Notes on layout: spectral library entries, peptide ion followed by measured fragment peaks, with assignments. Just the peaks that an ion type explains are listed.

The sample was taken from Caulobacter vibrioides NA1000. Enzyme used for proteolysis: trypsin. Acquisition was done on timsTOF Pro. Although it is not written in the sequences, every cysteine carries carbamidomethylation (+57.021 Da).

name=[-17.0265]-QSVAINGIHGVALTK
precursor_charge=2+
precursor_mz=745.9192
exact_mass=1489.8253
                mz  RelativeIntensity         assignment
           230.148                 12             y2-H2O
           270.145                 23                 a3
           280.125                 19             b3-H2O
           298.138                106                 b3
           341.183                 73                 a4
           361.247                 29                 y3
           369.177                224                 b4
           432.284                 52                 y4
           448.272                 16               y9++
           482.260                 51                 b5
           531.347                 19                 y5
           578.300                 12             b6-H2O
           588.368                 96                 y6
           596.303                 26                 b6
           597.357                 64              y12++
           653.324                118                 b7
           672.864                 12              b14++
           707.417                 15             y7-H2O
           725.426                134                 y7
           737.412                 85    precursor-NH3++
           838.522                 13                 y8
           895.540                 96                 y9
           903.468                 40                 b9
           960.484                 11                b10
           992.558                 31            y10-NH3
          1009.577                325                y10
          1059.560                 34                b11
          1105.644                 15            y11-NH3
          1113.573                 11            b12-NH3
          1122.663                104                y11
          1130.592                 15                b12
          1175.682                 22            y12-H2O
          1490.832               1000          precursor
Match probability: 0.99

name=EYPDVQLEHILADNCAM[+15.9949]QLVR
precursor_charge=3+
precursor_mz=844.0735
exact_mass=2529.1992
                mz  RelativeIntensity         assignment
           265.117                160                 a2
           447.219                 30               y7++
           487.182                 65             b4-H2O
           504.243                 82               y8++
           588.756                 36          y10-NH3++
           662.368                 32                 y5
           714.317                 40             b6-H2O
           733.401                128                 y6
           838.401                 37   precursor-NH3+++
          1071.026                 47              y18++
          1120.502                 29          b19-NH3++
          1122.491                113                 y9
          1193.540                121                y10
          1926.952                130                y16
          2026.022                 93                y17
          2220.085                266            y19-H2O
          2238.102               1000                y19
Match probability: 0.99

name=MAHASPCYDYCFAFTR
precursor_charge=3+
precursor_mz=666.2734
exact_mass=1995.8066
                mz  RelativeIntensity         assignment
           276.165                 91                 y2
           289.133                 62           b6-H2O++
           411.182                 58                 b4
           423.236                129                 y3
           494.272                361                 y4
           498.210                369                 b5
           531.233                 61           y8-H2O++
           536.179                124          int(PCYD)
           595.267                 63                 b6
           624.314                 66             y5-NH3
           641.337               1000                 y5
           755.295                409                 b7
           801.373                708                 y6
           918.361                141                 b8
           964.429                129                 y7
          1033.377                412                 b9
          1079.451                151                 y8
          1196.446                 71                b10
Match probability: 0.99